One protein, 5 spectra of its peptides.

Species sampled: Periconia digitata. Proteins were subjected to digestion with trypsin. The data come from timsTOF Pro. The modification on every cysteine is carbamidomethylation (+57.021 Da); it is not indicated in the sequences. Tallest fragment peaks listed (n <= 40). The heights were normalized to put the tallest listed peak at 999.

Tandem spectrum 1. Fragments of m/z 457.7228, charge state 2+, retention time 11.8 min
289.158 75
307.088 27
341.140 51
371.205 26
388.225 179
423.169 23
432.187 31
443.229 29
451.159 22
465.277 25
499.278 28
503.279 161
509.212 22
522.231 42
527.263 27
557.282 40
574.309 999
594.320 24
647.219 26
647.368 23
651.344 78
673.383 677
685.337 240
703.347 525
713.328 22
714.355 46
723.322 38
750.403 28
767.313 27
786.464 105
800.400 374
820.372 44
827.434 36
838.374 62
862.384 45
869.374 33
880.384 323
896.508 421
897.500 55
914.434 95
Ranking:
1. NPEWVNR | 99%
Fragment ions:
289.158 75 y2
307.088 27 none
341.140 51 b3
371.205 26 y3-NH3
388.225 179 y3
423.169 23 none
432.187 31 none
443.229 29 none
451.159 22 none
465.277 25 none
499.278 28 none
503.279 161 none
509.212 22 b4-H2O
522.231 42 none
527.263 27 none
557.282 40 y4-NH3
574.309 999 y4
594.320 24 none
647.219 26 none
647.368 23 none
651.344 78 none
673.383 677 none
685.337 240 y5-H2O
703.347 525 y5
713.328 22 none
714.355 46 none
723.322 38 none
750.403 28 none
767.313 27 none
786.464 105 none
800.400 374 y6
820.372 44 none
827.434 36 none
838.374 62 none
862.384 45 none
869.374 33 none
880.384 323 none
896.508 421 none
897.500 55 none
914.434 95 p

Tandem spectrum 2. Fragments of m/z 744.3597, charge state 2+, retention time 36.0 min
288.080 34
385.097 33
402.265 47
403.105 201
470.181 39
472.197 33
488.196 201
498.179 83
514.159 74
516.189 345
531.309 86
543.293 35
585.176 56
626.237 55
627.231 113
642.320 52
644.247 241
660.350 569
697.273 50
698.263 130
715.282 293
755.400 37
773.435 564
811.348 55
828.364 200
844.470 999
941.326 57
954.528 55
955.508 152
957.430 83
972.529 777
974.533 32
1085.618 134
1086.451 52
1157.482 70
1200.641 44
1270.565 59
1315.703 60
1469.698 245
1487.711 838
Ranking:
1. GDDDLQAIEEAIAK | 99%
Fragment ions:
288.080 34 b3
385.097 33 b4-H2O
402.265 47 y4
403.105 201 b4
470.181 39 none
472.197 33 int(DDLQ)
488.196 201 a5
498.179 83 b5-H2O
514.159 74 none
516.189 345 b5
531.309 86 y5
543.293 35 none
585.176 56 none
626.237 55 b6-H2O
627.231 113 none
642.320 52 none
644.247 241 b6
660.350 569 y6
697.273 50 b7-H2O
698.263 130 b7-NH3
715.282 293 b7
755.400 37 none
773.435 564 y7
811.348 55 b8-NH3
828.364 200 b8
844.470 999 y8
941.326 57 none
954.528 55 y9-H2O
955.508 152 y9-NH3
957.430 83 none
972.529 777 y9
974.533 32 none
1085.618 134 y10
1086.451 52 b10
1157.482 70 b11
1200.641 44 y11
1270.565 59 b12
1315.703 60 none
1469.698 245 none
1487.711 838 p

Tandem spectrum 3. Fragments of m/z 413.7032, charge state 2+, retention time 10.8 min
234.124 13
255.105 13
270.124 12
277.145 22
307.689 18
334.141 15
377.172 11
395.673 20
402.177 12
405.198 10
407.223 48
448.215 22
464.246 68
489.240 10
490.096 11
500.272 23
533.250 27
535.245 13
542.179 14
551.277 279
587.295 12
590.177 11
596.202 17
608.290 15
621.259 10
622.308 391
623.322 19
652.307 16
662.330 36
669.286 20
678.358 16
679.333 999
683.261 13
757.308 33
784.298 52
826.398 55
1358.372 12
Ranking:
1. FGASGPYK | 99%
Fragment ions:
234.124 13 none
255.105 13 none
270.124 12 none
277.145 22 none
307.689 18 none
334.141 15 none
377.172 11 none
395.673 20 none
402.177 12 b5-H2O
405.198 10 none
407.223 48 y3
448.215 22 none
464.246 68 y4
489.240 10 none
490.096 11 none
500.272 23 none
533.250 27 none
535.245 13 none
542.179 14 none
551.277 279 y5
587.295 12 none
590.177 11 none
596.202 17 none
608.290 15 none
621.259 10 none
622.308 391 y6
623.322 19 none
652.307 16 none
662.330 36 none
669.286 20 none
678.358 16 none
679.333 999 y7
683.261 13 none
757.308 33 none
784.298 52 none
826.398 55 p
1358.372 12 none

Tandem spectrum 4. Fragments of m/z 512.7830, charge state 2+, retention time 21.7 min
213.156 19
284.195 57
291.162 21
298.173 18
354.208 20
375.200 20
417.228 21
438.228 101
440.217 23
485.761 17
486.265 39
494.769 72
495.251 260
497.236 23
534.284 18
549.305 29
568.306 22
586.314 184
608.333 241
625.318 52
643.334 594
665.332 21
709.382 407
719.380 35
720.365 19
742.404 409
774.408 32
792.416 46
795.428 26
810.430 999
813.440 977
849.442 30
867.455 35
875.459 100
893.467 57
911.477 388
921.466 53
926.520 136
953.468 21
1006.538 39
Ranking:
1. LTTTIGFGSK | 99%
Fragment ions:
213.156 19 none
284.195 57 none
291.162 21 y3
298.173 18 b3-H2O
354.208 20 none
375.200 20 int(IGFG)
417.228 21 b4
438.228 101 y4
440.217 23 none
485.761 17 none
486.265 39 none
494.769 72 none
495.251 260 y5
497.236 23 none
534.284 18 none
549.305 29 none
568.306 22 none
586.314 184 none
608.333 241 y6
625.318 52 none
643.334 594 none
665.332 21 none
709.382 407 y7
719.380 35 none
720.365 19 none
742.404 409 none
774.408 32 none
792.416 46 y8-H2O
795.428 26 none
810.430 999 y8
813.440 977 none
849.442 30 none
867.455 35 none
875.459 100 none
893.467 57 y9-H2O
911.477 388 y9
921.466 53 none
926.520 136 none
953.468 21 none
1006.538 39 none
Probably mixed in: VLAVGPGGLDK/2 at m/z 513.29, with b2 213.156, b3 284.195, y6 586.314, y7 643.334, y8 742.404, y9 813.440, y10 926.520

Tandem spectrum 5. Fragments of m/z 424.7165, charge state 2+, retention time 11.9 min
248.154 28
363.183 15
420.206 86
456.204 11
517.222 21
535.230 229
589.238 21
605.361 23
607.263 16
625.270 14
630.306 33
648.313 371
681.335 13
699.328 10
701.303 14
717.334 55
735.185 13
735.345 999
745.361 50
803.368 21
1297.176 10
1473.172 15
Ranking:
1. ISIDGDTK | 99%
Fragment ions:
248.154 28 none
363.183 15 y3
420.206 86 y4
456.204 11 none
517.222 21 y5-H2O
535.230 229 y5
589.238 21 none
605.361 23 none
607.263 16 none
625.270 14 none
630.306 33 y6-H2O
648.313 371 y6
681.335 13 none
699.328 10 none
701.303 14 none
717.334 55 y7-H2O
735.185 13 none
735.345 999 y7
745.361 50 none
803.368 21 none
1297.176 10 none
1473.172 15 none

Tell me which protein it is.
Transketolase (PDIGIT_LOCUS14142, A0A9W4XQW2).

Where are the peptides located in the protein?
NPEWVNR (54-60), ISIDGDTK (190-197), GDDDLQAIEEAIAK (221-234), LTTTIGFGSK (247-256), FGASGPYK (635-642).

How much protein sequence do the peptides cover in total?
47 of 684 residues, which is 7%.